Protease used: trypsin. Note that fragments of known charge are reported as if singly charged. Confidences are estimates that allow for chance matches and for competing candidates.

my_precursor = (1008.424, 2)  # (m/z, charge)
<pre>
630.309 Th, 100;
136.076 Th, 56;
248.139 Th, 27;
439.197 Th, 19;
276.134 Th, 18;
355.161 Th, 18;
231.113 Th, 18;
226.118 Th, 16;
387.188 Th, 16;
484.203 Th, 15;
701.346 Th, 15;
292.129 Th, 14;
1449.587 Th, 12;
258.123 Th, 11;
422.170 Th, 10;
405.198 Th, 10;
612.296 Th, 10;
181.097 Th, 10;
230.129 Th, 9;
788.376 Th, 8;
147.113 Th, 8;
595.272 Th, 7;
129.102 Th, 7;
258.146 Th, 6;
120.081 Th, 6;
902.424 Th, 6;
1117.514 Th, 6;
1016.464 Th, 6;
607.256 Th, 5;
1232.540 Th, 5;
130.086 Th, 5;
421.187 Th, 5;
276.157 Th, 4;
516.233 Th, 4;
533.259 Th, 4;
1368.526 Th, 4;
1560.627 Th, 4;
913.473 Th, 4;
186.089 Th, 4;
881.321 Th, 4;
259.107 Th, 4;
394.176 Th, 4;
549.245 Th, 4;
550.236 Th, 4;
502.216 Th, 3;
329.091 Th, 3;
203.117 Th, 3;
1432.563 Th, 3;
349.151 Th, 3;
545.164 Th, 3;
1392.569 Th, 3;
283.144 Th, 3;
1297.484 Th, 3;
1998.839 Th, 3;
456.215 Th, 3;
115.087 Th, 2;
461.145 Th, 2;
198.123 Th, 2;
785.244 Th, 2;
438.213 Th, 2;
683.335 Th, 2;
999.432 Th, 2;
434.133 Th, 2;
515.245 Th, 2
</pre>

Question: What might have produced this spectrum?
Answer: QFYQGC(cam)DTNNSAPQEEK
ID confidence: 99%

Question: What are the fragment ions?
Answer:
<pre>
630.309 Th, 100 [y5+];
136.076 Th, 56 [imm. Y];
248.139 Th, 27 [a2+];
439.197 Th, 19 [b3+];
276.134 Th, 18 [b2+];
355.161 Th, 18 [int. PQE];
231.113 Th, 18 [none];
226.118 Th, 16 [int. PQ];
387.188 Th, 16 [y3-H2O+];
484.203 Th, 15 [int. PQEE];
701.346 Th, 15 [y6+];
292.129 Th, 14 [int. YQ];
1449.587 Th, 12 [y13+];
258.123 Th, 11 [b2-H2O+];
422.170 Th, 10 [b3-NH3+];
405.198 Th, 10 [y3+];
612.296 Th, 10 [y5-H2O+];
181.097 Th, 10 [none];
230.129 Th, 9 [none];
788.376 Th, 8 [y7+];
147.113 Th, 8 [y1+];
595.272 Th, 7 [none];
129.102 Th, 7 [y1-H2O+];
258.146 Th, 6 [y2-H2O+];
120.081 Th, 6 [imm. F];
902.424 Th, 6 [y8+];
1117.514 Th, 6 [y10+];
1016.464 Th, 6 [y9+];
607.256 Th, 5 [b5-NH3+];
1232.540 Th, 5 [y11+];
130.086 Th, 5 [y1-NH3+];
421.187 Th, 5 [b3-H2O+];
276.157 Th, 4 [y2+];
516.233 Th, 4 [y4-NH3+];
533.259 Th, 4 [y4+];
1368.526 Th, 4 [b12-H2O+];
1560.627 Th, 4 [y14-NH3+];
913.473 Th, 4 [none];
186.089 Th, 4 [int. QG];
881.321 Th, 4 [b7-H2O+];
259.107 Th, 4 [b2-NH3+];
394.176 Th, 4 [none];
549.245 Th, 4 [b4-H2O+];
550.236 Th, 4 [none];
502.216 Th, 3 [none];
329.091 Th, 3 [none];
203.117 Th, 3 [none];
1432.563 Th, 3 [y13-NH3+];
349.151 Th, 3 [int. YQG];
545.164 Th, 3 [none];
1392.569 Th, 3 [y12+];
283.144 Th, 3 [none];
1297.484 Th, 3 [b11-H2O+];
1998.839 Th, 3 [none];
456.215 Th, 3 [none];
115.087 Th, 2 [none];
461.145 Th, 2 [int. QGC(cam)D];
198.123 Th, 2 [int. PQ-CO];
785.244 Th, 2 [none];
438.213 Th, 2 [none];
683.335 Th, 2 [y6-H2O+];
999.432 Th, 2 [none];
434.133 Th, 2 [int. GC(cam)DT];
515.245 Th, 2 [y4-H2O+]
</pre>

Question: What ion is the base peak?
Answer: The peak at m/z 630.309 belongs to y5+, i.e. the last 5 residues (PQEEK), charge 1+.

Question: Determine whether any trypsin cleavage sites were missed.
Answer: None were missed.